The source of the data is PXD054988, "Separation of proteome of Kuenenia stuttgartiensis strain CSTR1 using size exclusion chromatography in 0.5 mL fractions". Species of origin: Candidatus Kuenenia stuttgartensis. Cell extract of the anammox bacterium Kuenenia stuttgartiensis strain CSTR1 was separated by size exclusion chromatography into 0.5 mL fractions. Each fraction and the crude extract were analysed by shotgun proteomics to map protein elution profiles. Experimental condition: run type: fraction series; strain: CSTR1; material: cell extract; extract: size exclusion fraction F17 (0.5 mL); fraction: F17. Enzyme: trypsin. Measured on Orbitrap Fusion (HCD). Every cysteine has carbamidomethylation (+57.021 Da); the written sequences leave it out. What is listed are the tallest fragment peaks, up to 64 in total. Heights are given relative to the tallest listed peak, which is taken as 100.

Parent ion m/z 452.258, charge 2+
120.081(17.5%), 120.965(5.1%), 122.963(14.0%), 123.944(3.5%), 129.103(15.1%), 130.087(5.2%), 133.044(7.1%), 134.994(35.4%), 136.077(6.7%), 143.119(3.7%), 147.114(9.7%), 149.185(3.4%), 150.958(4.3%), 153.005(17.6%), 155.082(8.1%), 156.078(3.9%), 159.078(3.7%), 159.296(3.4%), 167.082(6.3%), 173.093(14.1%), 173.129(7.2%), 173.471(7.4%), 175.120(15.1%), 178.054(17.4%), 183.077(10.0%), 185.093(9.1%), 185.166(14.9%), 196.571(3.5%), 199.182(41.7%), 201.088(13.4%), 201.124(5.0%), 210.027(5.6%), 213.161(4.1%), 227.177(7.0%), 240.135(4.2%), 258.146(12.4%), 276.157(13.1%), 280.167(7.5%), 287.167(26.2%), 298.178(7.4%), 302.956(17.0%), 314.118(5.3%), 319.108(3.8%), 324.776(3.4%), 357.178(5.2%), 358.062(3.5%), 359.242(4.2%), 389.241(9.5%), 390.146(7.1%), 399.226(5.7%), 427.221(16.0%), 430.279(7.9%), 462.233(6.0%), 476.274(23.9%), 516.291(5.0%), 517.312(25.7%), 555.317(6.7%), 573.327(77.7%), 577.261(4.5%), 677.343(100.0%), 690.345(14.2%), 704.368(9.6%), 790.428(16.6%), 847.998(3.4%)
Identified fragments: y1 = 175.120; y3 = 359.242; y4 = 430.279; y5 = 517.312; y6 = 677.343; y7 = 790.428; b2 = 227.177; a2 = 199.182; internal CSA = 319.108; internal CSAA = 390.146; imm(C(cam)) = 133.044
Peptide candidates:
1) IICSAAIR [high]
Modifications: only the fixed ones
Molecular formula: C38H70N12O11S
Share of listed intensity explained: 29%
Bonds covered: 6 of 7
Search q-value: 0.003
Taxon: Kuenenia stuttgartiensis
Neutral mass: 902.501 Da
Order taken from the database: A6-I7